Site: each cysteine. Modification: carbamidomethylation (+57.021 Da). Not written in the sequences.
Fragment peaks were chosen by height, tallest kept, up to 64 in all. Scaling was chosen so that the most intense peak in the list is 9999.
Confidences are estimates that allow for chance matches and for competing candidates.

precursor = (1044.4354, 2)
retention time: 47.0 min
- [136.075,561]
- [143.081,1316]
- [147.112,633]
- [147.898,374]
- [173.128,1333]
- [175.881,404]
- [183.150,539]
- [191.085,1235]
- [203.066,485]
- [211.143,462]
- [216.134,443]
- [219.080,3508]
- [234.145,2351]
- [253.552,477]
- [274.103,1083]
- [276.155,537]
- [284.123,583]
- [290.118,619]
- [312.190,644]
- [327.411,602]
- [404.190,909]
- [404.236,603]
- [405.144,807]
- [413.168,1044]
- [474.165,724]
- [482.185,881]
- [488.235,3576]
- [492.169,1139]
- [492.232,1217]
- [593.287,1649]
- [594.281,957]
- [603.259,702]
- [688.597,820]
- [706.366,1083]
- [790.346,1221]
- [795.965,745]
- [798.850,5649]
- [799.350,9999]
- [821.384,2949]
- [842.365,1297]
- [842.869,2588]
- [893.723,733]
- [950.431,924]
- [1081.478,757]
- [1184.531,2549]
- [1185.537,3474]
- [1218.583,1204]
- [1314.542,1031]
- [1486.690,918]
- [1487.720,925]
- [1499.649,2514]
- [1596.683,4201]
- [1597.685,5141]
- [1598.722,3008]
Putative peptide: SMADSPGEESFEDLTEESK
Certainty: confident, 99%
Mods: none
Formula: C85H130N20O39S
Calculated monoisotopic mass: 2086.8525 Da
Order not shown by the fragments: S1-M2, G7-E9, S10-F11
Peaks accounted for:
y1	147.112
a2	191.085
int(DS)	203.066
y2-H2O	216.134
b2	219.080
y2	234.145
int(ADS)	274.103
int(PGE)	284.123
b3	290.118
b4	405.144
int(PGEE)	413.168
b5-H2O	474.165
b5	492.169
y4	492.232
y5	593.287
y6	706.366
y14-NH3++	790.346
y14++	798.850
y14++ isotope	799.350
y7	821.384
y15++	842.365
y15++ isotope	842.869
y8	950.431
y10	1184.531
y10 isotope	1185.537
y13	1499.649
y14	1596.683
y14 isotope	1597.685

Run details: Origin (species): Homo sapiens. For these spectra the fragmentation method was HCD.